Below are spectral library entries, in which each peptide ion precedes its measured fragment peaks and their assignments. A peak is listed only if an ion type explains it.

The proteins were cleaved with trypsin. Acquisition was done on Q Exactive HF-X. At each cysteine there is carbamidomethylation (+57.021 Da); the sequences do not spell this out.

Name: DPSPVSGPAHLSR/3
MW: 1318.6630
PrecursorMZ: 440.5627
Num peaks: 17
110.0720 42 Imm-H
175.1190 38 y1
185.0930 75 a2
213.0870 33 b2
282.1090 16 b3-H2O
300.1190 28 b3
340.6960 21 y6²⁺
340.8570 22 y10³⁺
369.2070 33 y7²⁺
375.2360 21 y3
412.7220 79 y8²⁺
510.7840 27 y10²⁺
512.2960 16 y4
680.3840 26 y6
737.4080 25 y7
824.4390 100 y8
923.5070 22 y9
Probability: 0.99

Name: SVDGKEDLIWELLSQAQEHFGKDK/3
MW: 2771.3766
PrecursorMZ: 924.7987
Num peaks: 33
101.0710 17 Imm-Q
102.0550 17 Imm-E
110.0710 33 Imm-H
120.0810 60 Imm-F
129.1020 100 y1-H2O
147.1130 23 y1
159.0910 60 Imm-W
159.1130 95 a2
173.1280 26 int. LS-CO
186.1230 18 int. GK
187.1080 37 b2
201.1230 14 int. LS
262.1390 17 y2
316.1290 28 int. WE
447.2550 27 y4
594.3250 25 y5
636.8080 36 b11²⁺
731.3830 31 y6
844.4030 30 b8
860.4170 19 y7
862.7640 20 y22³⁺
908.4550 25 y15²⁺
957.4850 79 b9
988.4790 18 y8
1059.5190 49 y9
1143.5680 49 b10
1170.5540 24 y10-NH3
1187.5699 19 y10
1272.6090 38 b11
1274.6100 84 y11
1293.6420 25 y22²⁺
1387.6949 38 y12
1500.7830 15 y13
Probability: 0.99

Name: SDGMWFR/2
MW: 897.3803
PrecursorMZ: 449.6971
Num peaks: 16
104.0530 15 Imm-M
120.0810 85 Imm-F
158.0920 9 y1-NH3
159.0920 27 Imm-W
175.0710 37 a2
175.1190 70 y1
203.0660 45 b2
242.0770 8 b3-H2O
260.0870 35 b3
305.1610 16 y2-NH3
322.1870 45 y2
491.2410 10 y3-NH3
508.2670 78 y3
639.3080 15 y4
696.3280 100 y5
811.3550 20 y6
Probability: 0.99

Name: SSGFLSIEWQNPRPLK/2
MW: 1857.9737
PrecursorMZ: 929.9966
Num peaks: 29
120.0810 54 Imm-F
129.1030 40 y1-H2O
130.0870 11 y1-NH3
147.1130 23 y1
201.1240 15 int. LS
214.0830 24 b3-H2O
232.0930 25 b3
292.1300 11 int. SGF
351.1670 58 a4
357.2510 17 y3
361.1520 12 b4-H2O
379.1620 40 b4
405.2150 9 int. SGFL
464.2540 17 a5
474.2370 13 b5-H2O
492.2460 19 b5
561.2660 26 b6-H2O
610.4050 61 y5
684.3780 16 y11²⁺
724.4490 35 y6
740.9190 16 y12²⁺
852.5070 43 y7
921.4870 13 prec-NH3²⁺
1038.5861 79 y8
1150.6071 12 y9-NH3
1167.6300 100 y9
1280.7159 49 y10
1367.7460 92 y11
1480.8290 31 y12
Probability: 0.99

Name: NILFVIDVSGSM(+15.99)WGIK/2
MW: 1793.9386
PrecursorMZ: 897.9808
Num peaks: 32
120.0810 36 Imm-F
129.1020 25 y1-H2O
130.0860 7 y1-NH3
147.1130 13 y1
200.1400 92 a2
219.1490 7 int. FV-CO
228.1340 100 b2
233.1650 11 int. LF-CO
247.1440 7 int. FV
261.1600 26 int. LF
313.2230 9 a3
317.2190 11 y3
341.2190 97 b3
360.2280 13 int. LFV
488.2870 31 b4
503.2980 18 y4
570.3300 7 b5-NH3
587.3560 14 b5
730.3900 14 y7-CH4SO
794.3880 18 y7
817.4210 25 y8-CH4SO
881.4200 31 y8
916.4900 17 y9-CH4SO
980.4870 19 y9
1031.5170 29 y10-CH4SO
1095.5150 31 y10
1144.6021 33 y11-CH4SO
1208.6000 33 y11
1243.6689 18 y12-CH4SO
1307.6670 15 y12
1390.7380 16 y13-CH4SO
1454.7360 13 y13
Probability: 0.99